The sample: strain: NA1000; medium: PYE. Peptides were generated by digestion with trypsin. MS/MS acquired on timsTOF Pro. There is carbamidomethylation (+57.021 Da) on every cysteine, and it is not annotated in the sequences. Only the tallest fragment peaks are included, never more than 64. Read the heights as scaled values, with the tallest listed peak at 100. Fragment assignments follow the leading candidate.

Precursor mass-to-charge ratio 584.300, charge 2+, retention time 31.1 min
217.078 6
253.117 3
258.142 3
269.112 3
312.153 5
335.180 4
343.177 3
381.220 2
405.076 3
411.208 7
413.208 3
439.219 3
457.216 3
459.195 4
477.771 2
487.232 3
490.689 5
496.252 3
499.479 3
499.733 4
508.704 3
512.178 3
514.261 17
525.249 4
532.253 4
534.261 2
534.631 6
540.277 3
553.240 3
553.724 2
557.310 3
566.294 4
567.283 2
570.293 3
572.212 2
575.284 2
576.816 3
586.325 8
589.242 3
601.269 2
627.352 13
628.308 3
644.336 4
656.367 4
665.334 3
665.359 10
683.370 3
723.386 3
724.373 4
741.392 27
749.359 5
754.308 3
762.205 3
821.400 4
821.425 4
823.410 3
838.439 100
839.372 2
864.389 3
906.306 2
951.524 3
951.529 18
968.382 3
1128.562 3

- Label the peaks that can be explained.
  y4 = 413.208 | y5 = 514.261 | y6 = 627.352 | y7 = 741.392 | y8 = 838.439 | y9 = 951.524 | b2 = 217.078 | y5-H2O = 496.252 | y7-H2O = 723.386 | y7-NH3 = 724.373 | y8-NH3 = 821.425 | y8-NH3 2+ = 411.208 | b3-H2O = 312.153 | int GTV = 258.142

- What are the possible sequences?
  {"DTLPNLTGTVH": "99%"}

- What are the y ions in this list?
  y4, y5, y6, y7, y8 and y9.

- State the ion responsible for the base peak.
  The ion y8 gives the peak at m/z 838.439; it corresponds to the last 8 residues (PNLTGTVH), charge 1+.

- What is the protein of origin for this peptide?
  NADH dehydrogenase (CCNA_01964, A0A0H3C8M7), residues 94 to 104.